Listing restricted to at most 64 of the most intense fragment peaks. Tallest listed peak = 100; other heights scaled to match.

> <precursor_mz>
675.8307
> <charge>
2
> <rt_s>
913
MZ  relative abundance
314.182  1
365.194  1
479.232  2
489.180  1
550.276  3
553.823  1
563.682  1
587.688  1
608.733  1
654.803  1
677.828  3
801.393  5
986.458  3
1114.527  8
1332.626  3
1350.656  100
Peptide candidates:
  HVGAGGAPSPMVDR - probable
Molecular formula: C56H91N19O18S; Precursor error: -3.1 ppm; Protein match: Pectin lyase-related protein (CCNA_03521, A0A0H3CDA9); Residues: 69-82; Species: Caulobacter vibrioides; Measured neutral mass: 1349.647 Da
Fragment assignments: 801.393 y7; 986.458 y10; 1114.527 y12; 365.194 b4; 479.232 b6; 550.276 b7; 1350.656 precursor

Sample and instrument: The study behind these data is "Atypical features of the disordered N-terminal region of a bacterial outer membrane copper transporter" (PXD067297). The biological material was derived from Caulobacter vibrioides NA1000. Sample details: strain: NA1000; medium: PYE. Proteolysis was carried out with trypsin. Instrument = timsTOF Pro.